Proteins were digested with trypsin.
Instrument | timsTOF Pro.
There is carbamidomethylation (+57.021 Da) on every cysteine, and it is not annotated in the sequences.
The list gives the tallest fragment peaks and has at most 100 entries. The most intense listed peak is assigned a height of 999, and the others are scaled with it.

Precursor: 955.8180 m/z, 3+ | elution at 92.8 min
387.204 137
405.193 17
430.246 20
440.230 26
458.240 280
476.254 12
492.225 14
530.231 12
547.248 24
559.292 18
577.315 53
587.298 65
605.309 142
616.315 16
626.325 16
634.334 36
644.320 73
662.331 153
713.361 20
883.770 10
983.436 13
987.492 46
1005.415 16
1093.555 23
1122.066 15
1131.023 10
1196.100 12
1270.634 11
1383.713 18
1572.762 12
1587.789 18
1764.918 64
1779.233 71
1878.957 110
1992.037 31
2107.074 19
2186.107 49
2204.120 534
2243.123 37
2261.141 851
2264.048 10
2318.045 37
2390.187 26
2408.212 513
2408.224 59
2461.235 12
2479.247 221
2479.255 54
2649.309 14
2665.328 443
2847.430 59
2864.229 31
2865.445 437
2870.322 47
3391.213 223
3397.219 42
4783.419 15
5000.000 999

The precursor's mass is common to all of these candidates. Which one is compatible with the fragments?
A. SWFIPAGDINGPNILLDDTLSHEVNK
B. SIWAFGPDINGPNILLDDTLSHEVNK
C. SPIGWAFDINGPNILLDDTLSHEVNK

Answer B: SIWAFGPDINGPNILLDDTLSHEVNK.

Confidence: confident, 99%
Annotation:
- 626.33: y5
- 713.36: y6
- 1270.63: y11
- 1383.71: y12
- 1764.92: y16
- 1878.96: y17
- 1992.04: y18
- 2107.07: y19
- 2204.12: y20
- 2261.14: y21
- 2408.21: y22
- 2479.25: y23
- 2665.33: y24
- 387.20: b3
- 458.24: b4
- 605.31: b5
- 662.33: b6
- 987.49: b9
- 2186.11: y20-H2O
- 1093.56: y20-H2O++
- 2243.12: y21-H2O
- 1122.07: y21-H2O++
- 2390.19: y22-H2O
- 1196.10: y22-NH3++
- 2461.24: y23-H2O
- 440.23: b4-H2O
- 587.30: b5-H2O
- 644.32: b6-H2O
- 430.25: a4
- 577.32: a5
- 634.33: a6
- 2865.45: parent
- 405.19: internal WAF